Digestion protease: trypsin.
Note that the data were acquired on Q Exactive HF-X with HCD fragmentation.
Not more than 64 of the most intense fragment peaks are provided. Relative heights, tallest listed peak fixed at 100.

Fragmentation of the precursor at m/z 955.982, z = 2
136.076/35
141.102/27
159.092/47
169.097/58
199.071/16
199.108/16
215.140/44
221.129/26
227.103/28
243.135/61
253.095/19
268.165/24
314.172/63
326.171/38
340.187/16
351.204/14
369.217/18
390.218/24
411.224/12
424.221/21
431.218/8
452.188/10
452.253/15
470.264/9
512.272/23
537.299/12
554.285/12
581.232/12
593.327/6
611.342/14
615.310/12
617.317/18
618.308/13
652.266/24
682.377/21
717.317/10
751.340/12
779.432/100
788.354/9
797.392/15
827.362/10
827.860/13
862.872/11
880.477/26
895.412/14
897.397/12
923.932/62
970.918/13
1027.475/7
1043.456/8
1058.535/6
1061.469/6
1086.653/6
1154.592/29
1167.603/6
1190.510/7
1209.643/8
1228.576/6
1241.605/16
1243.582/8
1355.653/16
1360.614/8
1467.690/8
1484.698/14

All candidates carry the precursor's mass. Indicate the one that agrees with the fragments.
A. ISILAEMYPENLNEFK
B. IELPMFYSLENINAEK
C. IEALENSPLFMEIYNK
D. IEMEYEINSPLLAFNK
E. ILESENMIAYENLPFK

The answer is C. Matched b and y ions: 1 for A, 1 for B, 9 for C, 1 for D and 0 for E.

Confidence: confident
Assignments: 424.221 is y3 | 537.299 is y4 | 797.392 is y6 | 1154.592 is y9 | 1241.605 is y10 | 1355.653 is y11 | 1484.698 is y12 | 243.135 is b2 | 314.172 is b3 | 1467.690 is y12-NH3 | 1228.576 is b11-NH3 | 215.140 is a2 | 136.076 is Y immonium